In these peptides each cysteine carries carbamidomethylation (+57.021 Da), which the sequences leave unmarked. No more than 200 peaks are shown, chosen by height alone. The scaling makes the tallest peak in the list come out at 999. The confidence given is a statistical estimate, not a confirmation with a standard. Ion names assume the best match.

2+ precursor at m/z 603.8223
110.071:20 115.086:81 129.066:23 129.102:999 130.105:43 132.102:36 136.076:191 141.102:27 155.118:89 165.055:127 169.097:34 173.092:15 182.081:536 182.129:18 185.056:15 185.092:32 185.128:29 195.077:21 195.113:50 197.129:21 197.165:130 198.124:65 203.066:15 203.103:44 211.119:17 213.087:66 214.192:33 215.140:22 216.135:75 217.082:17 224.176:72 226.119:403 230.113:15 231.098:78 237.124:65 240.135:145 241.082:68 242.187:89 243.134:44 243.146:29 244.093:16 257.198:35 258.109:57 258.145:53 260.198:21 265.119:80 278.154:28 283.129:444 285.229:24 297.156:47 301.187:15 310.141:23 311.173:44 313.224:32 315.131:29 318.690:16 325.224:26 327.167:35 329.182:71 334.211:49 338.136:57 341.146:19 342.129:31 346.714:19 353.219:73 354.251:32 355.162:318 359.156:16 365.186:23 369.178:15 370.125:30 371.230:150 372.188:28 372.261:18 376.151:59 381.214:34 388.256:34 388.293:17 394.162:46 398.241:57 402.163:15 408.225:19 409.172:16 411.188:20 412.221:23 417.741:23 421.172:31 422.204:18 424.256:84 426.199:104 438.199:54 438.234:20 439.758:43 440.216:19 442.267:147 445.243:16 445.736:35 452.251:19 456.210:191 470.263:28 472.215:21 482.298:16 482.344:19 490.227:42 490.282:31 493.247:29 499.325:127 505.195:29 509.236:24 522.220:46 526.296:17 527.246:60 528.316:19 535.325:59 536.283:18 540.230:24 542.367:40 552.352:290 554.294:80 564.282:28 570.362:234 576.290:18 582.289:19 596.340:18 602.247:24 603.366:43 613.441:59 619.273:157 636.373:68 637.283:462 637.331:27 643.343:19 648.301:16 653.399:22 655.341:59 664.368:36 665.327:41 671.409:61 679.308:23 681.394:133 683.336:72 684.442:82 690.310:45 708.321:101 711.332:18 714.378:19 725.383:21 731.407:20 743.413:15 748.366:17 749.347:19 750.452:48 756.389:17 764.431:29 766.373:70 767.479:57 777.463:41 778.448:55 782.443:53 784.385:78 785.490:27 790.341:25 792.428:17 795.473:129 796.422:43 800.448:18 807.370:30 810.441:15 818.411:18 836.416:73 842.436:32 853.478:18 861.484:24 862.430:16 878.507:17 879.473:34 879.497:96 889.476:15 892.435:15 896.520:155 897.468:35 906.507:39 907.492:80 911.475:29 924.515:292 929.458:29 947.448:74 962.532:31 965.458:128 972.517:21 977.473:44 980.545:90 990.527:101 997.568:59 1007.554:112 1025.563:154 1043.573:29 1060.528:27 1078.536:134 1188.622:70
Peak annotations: 136.076 imm Y, 141.102 int. AP-28, 169.097 int. AP, 182.081 y1, 198.124 int. PQ-28, 203.103 int. ET-28, 213.087 int. ET-18, 214.192 a2, 215.140 int. LE-28, 224.176 b2-18, 226.119 int. PQ, 230.113 int. QE-28, 231.098 int. ET, 240.135 int. EK-18, 242.187 b2, 243.134 int. LE, 258.109 int. QE, 258.145 int. EK, 265.119 y2-18, 283.129 y2, 297.156 int. APQ, 311.173 int. EKA-18, 329.182 int. EKA, 334.211 b6^2, 341.146 int. QET-18, 353.219 b3-18, 355.162 int. PQE, 359.156 int. QET, 371.230 b3, 394.162 y3-18, 398.241 b7^2, 426.199 int. APQE, 442.267 int. LEKA, 456.210 int. PQET, 482.298 b4-17, 499.325 b4, 522.220 y4-18, 540.230 y4, 542.367 a5, 552.352 b5-18, 570.362 b5, 619.273 y5-18, 637.283 y5, 690.310 y6-18, 708.321 y6, 767.479 a7, 777.463 b7-18, 778.448 b7-17, 795.473 b7, 818.411 y7-18, 836.416 y7, 896.520 a8, 906.507 b8-18, 907.492 b8-17, 924.515 b8, 947.448 y8-18, 965.458 y8, 997.568 a9, 1007.554 b9-18, 1025.563 b9, 1060.528 y9-18, 1078.536 y9
Candidate peptides:
1) KLEKAPQETY [0.99]
Error: +0.7 ppm
Explained intensity: 54%
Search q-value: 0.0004
Organism: Caenorhabditis elegans
Measured neutral mass: 1205.630 Da
Order taken from the database: none

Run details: Species of origin: Caenorhabditis elegans. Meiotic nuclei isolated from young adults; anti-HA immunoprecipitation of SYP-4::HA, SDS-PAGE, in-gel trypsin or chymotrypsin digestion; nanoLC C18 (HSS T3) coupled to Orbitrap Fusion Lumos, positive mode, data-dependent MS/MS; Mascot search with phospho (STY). Recorded for this sample: strain: syp-4::ha(ie29); gfp::cosa-1(meIs8); genotype: HA-tagged SYP-4, GFP-tagged COSA-1; material: meiotic nuclei from germline; time: young adult (48 hours after L1); medium: peptone-enriched nematode growth medium with E. coli OP50; treatment: bait: anti-HA antibody (SYP-4::HA); extract: anti-HA immunoprecipitation, in-gel digestion. Digestion of the proteins employed chymotrypsin.